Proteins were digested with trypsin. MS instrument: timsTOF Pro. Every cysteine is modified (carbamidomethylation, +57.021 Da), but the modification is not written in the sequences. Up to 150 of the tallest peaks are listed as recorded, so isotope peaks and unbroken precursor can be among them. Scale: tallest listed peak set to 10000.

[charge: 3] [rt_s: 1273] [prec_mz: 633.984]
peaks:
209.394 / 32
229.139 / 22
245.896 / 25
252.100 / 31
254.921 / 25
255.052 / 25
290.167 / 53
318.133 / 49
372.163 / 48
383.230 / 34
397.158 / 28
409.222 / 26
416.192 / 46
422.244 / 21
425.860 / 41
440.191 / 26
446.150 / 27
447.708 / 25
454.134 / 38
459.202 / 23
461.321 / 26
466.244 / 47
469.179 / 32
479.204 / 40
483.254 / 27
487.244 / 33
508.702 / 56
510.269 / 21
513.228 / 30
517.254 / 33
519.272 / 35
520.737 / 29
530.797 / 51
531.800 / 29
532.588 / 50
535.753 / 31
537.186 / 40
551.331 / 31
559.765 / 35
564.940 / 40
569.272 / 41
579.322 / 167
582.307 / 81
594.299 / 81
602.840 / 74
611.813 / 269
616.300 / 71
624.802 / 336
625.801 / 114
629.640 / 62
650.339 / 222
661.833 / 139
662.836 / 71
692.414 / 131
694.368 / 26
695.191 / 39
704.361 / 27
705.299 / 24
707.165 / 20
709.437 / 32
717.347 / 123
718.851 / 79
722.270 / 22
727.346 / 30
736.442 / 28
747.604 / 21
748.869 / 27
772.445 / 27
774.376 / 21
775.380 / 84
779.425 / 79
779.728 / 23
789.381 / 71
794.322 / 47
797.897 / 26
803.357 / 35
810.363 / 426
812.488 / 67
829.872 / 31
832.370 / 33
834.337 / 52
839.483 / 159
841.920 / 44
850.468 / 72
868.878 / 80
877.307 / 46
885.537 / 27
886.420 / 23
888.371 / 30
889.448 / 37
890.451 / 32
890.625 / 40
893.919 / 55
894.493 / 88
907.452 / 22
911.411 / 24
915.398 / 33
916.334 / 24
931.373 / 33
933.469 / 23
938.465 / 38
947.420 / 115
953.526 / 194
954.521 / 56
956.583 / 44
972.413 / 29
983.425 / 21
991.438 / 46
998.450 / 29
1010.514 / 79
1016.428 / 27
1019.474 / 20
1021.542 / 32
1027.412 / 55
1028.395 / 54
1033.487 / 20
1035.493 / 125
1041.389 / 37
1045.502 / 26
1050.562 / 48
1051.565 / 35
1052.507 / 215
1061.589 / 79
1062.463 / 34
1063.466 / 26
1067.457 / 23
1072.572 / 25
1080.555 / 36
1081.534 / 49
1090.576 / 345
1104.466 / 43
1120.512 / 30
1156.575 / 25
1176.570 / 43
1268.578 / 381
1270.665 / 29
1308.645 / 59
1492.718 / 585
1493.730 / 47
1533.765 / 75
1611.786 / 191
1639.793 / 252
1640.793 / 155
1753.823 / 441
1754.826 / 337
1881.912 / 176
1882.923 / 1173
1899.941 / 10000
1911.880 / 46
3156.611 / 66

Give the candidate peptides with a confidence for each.
LPRPDLFNHCGQGFNK
Chance of being right: 99%

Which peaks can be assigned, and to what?
650.339 y6 | 810.363 y7 +C | 947.420 y8 +H | 893.919 y15(2+) | 579.322 b5 | 290.167 b5(2+) | 692.414 b6 +L | 839.483 b7 +F | 953.526 b8 +N | 1090.576 b9 +H | 1492.718 b13 | 1639.793 b14 +F | 1753.823 b15 +N | 1072.572 b9-H2O | 551.331 a5 | 1611.786 a14 | 1899.941 precursor | 954.521 b8 isotope | 1493.730 b13 isotope | 1640.793 b14 isotope | 1754.826 b15 isotope

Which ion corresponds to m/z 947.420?
For m/z 947.420, the assignment is y8: the last 8 residues (HCGQGFNK), charge 1+.

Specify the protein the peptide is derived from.
Secreted protein (AM587_10004158, W2K8J4), residues 46 to 61.

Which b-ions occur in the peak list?
b5, b6, b7, b8, b9, b13, b14 and b15.

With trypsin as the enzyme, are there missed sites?
No missed sites.